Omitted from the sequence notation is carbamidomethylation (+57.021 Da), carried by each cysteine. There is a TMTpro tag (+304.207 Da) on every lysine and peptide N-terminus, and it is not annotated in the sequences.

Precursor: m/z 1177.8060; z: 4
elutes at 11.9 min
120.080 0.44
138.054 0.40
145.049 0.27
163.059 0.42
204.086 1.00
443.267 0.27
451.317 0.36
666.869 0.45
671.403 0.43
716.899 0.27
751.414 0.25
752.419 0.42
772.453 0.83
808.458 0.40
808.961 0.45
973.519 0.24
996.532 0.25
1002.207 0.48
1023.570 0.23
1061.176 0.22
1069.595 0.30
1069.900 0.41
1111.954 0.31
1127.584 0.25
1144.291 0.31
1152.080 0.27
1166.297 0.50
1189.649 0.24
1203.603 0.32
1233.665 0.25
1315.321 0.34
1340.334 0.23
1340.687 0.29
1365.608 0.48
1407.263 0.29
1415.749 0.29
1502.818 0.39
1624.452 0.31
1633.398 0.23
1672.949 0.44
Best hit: YIITWDHVVALSN(+1702.58)ESTVTGYK at M+1
Chance of being right: 90%
Formula: C190[13C]14H322N30[15N]4O90
Monoisotopic mass: 4706.2016 Da
Bond coverage: 8 of 20
Taxon: Homo sapiens
Annotated peaks:
| m/z | ion |
|---|---|
| 451.317 | y1 +K |
| 671.403 | y3 +GY |
| 772.453 | y4 +T |
| 1233.665 | b7 |
| 666.869 | b8++ +V |
| 1502.818 | b10 +VA |
| 808.458 | b11++ +L |
| 973.519 | b14++ +SNE |
| 138.054 | ox HexNAc fragment |
| 204.086 | ox HexNAc |
| 1002.207 | Y0+++ |
| 1069.900 | Y1+++ |
| 808.961 | b11++ iso1 |

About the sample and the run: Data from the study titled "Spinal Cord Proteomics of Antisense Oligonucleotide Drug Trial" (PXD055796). Derived from Homo sapiens. Conditions of this sample: run type: fraction series; material: spinal cord tissue; extract: high-pH reversed-phase peptide fraction; fraction: 23. Peptides were produced with trypsin as the protease. The instrument was Orbitrap Astral, and the fragmentation method was HCD.